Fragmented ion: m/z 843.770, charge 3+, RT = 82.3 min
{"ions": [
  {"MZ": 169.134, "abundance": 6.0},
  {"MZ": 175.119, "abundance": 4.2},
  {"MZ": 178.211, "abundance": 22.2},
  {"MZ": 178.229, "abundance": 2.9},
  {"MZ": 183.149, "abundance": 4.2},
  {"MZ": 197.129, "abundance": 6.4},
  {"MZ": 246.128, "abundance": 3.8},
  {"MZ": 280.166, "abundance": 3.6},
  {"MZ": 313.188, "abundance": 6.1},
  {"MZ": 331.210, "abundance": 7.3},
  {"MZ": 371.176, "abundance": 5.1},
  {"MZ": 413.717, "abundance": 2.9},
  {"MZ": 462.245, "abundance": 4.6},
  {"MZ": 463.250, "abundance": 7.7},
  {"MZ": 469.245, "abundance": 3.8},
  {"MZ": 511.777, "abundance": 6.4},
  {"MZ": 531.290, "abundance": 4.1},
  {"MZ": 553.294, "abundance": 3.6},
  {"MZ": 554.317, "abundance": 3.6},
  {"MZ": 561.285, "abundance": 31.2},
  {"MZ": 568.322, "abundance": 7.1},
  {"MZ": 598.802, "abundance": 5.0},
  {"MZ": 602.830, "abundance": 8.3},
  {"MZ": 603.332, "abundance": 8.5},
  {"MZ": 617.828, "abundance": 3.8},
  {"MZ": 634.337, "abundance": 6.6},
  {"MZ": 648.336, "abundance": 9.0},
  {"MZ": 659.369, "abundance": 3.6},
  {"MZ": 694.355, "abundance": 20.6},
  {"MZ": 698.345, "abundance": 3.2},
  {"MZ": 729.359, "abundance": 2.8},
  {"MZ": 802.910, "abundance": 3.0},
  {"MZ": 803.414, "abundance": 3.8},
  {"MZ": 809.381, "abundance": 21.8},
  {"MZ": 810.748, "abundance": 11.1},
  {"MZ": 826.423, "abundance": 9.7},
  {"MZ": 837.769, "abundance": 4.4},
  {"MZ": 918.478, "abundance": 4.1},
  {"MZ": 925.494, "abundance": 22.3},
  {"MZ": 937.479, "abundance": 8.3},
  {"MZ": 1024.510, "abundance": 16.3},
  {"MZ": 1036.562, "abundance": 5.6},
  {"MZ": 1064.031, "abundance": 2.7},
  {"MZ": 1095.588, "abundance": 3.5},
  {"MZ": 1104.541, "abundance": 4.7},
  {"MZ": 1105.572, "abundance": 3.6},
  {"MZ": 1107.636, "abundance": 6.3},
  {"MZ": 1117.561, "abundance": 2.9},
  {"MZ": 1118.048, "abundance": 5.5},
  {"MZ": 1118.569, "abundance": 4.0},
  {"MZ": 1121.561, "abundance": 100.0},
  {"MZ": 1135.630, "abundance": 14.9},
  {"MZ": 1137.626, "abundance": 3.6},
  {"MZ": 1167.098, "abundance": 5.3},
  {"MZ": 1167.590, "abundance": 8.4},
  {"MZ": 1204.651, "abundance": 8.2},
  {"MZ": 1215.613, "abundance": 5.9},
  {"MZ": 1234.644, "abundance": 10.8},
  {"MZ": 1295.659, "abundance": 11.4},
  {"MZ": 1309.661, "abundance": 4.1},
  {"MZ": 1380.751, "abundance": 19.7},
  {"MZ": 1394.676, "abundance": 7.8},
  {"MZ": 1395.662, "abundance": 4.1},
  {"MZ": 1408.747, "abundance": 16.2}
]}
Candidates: {"VPVNERVMPIC[Carbamidomethyl]LPSKDYAEVGR": "very strong"}
Molecular formula: C110H181N31O33S2; Theoretical neutral mass: 2528.2879 Da; Matched intensity: 75%; Bonds covered: 15 of 21; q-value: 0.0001; Precursor neutral mass: 2528.288 Da
Annotation: 169.134: a2, 175.119: y1, 197.129: b2, 313.188: internal-PSK, 331.210: y3, 371.176: internal-PIC[Carbamidomethyl], 463.250: b8++, 469.245: y8++, 511.777: b9++, 531.290: y5, 561.285: y10++, 568.322: b10++, 617.828: y11++, 648.336: b11++, 694.355: y6, 802.910: y14++, 803.414: y14++ 13C, 809.381: y7, 810.748: y21+++, 837.769: precursor-H2O+++, 918.478: b16++, 925.494: b8, 937.479: y8, 1024.510: y9, 1104.541: y10-NH3, 1107.636: a10, 1117.561: y19++, 1121.561: y10, 1135.630: b10, 1167.098: y20++, 1167.590: y20++ 13C, 1215.613: y21++, 1234.644: y11, 1295.659: b11, 1380.751: a12, 1394.676: y12, 1408.747: b12

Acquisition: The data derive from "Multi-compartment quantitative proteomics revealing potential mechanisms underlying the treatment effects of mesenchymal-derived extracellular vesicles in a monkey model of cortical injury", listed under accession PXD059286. organism=Macaca mulatta. Sample conditions: material: depleted plasma; health: cortical injury of primary motor cortex; time: 14 days after injury (before second infusion). The peptides come from proteins digested with trypsin. These are HCD spectra acquired on Orbitrap Fusion Lumos.